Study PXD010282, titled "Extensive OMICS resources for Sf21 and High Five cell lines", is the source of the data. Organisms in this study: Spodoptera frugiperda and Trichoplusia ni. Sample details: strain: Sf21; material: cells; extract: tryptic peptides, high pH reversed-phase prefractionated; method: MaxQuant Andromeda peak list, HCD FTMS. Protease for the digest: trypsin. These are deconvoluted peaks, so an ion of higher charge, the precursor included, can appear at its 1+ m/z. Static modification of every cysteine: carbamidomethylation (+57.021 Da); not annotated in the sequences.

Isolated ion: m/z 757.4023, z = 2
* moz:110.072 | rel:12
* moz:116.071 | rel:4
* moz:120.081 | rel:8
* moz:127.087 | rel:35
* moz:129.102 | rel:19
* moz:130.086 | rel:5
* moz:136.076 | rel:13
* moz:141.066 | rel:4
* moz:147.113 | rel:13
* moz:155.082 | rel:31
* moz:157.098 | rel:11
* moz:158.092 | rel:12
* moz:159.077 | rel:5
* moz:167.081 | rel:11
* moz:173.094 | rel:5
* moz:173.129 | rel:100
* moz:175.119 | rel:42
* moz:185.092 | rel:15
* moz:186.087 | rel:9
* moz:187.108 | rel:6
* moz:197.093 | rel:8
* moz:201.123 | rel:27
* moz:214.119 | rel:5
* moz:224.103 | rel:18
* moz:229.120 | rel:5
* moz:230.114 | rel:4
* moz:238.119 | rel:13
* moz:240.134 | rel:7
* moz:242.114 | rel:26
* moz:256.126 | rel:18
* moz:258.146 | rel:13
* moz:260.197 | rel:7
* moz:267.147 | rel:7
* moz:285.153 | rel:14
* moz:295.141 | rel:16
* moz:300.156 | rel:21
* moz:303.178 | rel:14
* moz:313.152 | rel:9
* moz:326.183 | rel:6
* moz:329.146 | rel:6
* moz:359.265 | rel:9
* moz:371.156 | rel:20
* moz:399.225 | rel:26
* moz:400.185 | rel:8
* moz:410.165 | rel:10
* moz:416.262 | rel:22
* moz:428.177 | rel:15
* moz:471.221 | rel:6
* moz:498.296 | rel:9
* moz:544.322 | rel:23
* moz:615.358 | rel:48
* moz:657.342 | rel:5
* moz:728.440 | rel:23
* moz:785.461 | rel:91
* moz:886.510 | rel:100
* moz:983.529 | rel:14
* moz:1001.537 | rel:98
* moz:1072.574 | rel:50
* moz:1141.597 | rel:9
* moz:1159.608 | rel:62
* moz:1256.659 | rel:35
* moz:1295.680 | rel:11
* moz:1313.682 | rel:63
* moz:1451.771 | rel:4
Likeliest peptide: TVGPSADTGLAQLQR
Estimated probability: 99%
Mods: none
Molecular formula: C63H108N20O23
From protein: Protein KIAA0100 isoform X1 (LOC118281687, A0A9R0F338)
Taxon: Spodoptera frugiperda
Order taken from the database: T1-V2
Fragment matches: 175.119: y1, 303.178: y2, 416.262: y3, 544.322: y4, 615.358: y5, 728.440: y6, 785.461: y7, 886.510: y8, 1001.537: y9, 1072.574: y10, 1159.608: y11, 1256.659: y12, 1313.682: y13, 657.342: y13^2+, 201.123: b2, 258.146: b3, 158.092: y1-17, 983.529: y9-18, 1141.597: y11-18, 1295.680: y13-18, 240.134: b3-18, 173.129: a2, 127.087: GP-28 internal, 129.102: VG-28 internal, 141.066: SA-18 internal, 155.082: GP internal, 157.098: VG internal, 159.077: SA internal, 167.081: PS-18 internal, 185.092: PS internal, 224.103: GPS-18 internal, 242.114: GPS internal, 313.152: GPSA internal, 371.156: PSAD internal